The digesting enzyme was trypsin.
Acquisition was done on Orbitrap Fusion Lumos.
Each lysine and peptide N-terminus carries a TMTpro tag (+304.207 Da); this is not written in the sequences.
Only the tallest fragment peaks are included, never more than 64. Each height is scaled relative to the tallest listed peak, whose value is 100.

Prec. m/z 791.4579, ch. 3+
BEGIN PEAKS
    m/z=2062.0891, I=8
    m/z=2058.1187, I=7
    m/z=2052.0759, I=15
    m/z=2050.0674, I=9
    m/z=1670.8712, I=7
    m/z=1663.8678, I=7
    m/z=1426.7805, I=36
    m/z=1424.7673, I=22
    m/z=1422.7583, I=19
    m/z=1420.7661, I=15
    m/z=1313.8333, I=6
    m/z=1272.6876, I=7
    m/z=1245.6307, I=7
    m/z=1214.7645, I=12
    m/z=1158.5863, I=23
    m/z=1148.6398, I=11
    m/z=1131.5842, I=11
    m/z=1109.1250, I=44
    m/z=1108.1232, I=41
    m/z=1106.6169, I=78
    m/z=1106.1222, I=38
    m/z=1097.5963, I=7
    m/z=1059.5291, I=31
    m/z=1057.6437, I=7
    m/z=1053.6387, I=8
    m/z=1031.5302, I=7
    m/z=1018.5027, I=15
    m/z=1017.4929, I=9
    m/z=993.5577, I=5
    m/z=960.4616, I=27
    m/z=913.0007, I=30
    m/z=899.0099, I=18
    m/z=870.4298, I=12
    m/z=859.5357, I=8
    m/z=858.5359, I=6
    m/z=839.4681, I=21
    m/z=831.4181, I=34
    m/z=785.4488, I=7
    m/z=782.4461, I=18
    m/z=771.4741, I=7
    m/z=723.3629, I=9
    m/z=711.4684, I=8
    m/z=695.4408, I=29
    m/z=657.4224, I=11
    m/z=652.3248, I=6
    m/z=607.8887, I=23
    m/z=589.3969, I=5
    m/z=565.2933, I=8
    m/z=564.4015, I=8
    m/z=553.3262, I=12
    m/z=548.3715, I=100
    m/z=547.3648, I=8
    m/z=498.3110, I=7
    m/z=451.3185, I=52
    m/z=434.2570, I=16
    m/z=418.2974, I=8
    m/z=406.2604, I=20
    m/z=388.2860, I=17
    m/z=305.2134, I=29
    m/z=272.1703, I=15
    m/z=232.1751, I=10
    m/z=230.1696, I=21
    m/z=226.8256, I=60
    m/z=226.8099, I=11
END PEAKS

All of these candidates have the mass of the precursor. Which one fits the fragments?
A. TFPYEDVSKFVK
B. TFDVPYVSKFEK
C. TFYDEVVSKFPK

Answer: C

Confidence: almost certain
Peaks accounted for:
- 305.2134: whole tag
- 406.2604: b1
- 451.3185: y1
- 548.3715: y2
- 553.3262: b2
- 607.8887: y5²⁺
- 657.4224: y6²⁺
- 695.4408: y3
- 771.4741: y8²⁺
- 785.4488: p-H2O³⁺
- 831.4181: b4
- 839.4681: b9²⁺
- 913.0007: b10²⁺
- 960.4616: b5
- 1031.5302: a6
- 1059.5291: b6
- 1158.5863: b7
- 1214.7645: y5
- 1245.6307: b8
- 1313.8333: y6